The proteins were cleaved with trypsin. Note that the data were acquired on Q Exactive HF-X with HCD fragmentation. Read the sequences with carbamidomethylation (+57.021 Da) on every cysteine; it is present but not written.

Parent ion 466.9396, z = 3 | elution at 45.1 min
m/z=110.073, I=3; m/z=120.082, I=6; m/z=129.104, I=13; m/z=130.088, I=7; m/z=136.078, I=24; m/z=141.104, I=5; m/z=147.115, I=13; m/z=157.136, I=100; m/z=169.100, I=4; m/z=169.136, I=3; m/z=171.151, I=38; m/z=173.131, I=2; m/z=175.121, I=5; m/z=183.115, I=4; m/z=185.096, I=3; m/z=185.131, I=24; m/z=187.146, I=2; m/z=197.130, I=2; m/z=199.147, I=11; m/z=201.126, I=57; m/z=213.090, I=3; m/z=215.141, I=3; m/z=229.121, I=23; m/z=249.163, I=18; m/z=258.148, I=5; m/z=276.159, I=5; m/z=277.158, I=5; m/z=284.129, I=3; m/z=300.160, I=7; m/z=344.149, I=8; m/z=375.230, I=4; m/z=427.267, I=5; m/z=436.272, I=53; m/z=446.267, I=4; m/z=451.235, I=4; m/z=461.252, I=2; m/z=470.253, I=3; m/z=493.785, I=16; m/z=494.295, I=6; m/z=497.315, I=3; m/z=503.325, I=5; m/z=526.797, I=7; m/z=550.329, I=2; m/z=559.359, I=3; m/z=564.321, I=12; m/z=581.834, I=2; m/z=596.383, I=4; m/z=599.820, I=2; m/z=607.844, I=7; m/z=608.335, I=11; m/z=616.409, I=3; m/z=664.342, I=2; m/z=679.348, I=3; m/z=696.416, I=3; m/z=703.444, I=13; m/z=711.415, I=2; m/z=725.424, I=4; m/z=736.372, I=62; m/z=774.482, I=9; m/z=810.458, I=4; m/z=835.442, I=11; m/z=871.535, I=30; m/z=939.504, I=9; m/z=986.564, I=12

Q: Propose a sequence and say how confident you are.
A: ALDIDPASIKVEK
ID confidence: firm

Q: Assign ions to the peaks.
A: y1+ = 147.115 | y2+ = 276.159 | y3+ = 375.230 | y4+ = 503.325 | y5+ = 616.409 | y6+ = 703.444 | y7+ = 774.482 | y8+ = 871.535 | y8++ = 436.272 | y9+ = 986.564 | y9++ = 493.785 | y10++ = 550.329 | y11++ = 607.844 | b2+ = 185.131 | b3+ = 300.160 | y1-H2O+ = 129.104 | y1-NH3+ = 130.088 | y2-H2O+ = 258.148 | y8-H2O++ = 427.267 | a2+ = 157.136 | int PA-CO = 141.104 | int PA = 169.100 | int SI-CO = 173.131 | int SI-H2O = 183.115 | int DP-CO = 185.096 | int SI = 201.126 | int DP = 213.090 | int LD = 229.121 | int DPA = 284.129 | int DID = 344.149 | int PASIK = 497.315 | int PASIKV = 596.383
Likely also present: VVGDIFER, 2+, precursor 467.76. Ions: y1+ = 175.121 | b2+ = 199.147 | y3+ = 451.235 | y4+ = 564.321 | y5+ = 679.348 | y6+ = 736.372 | y7+ = 835.442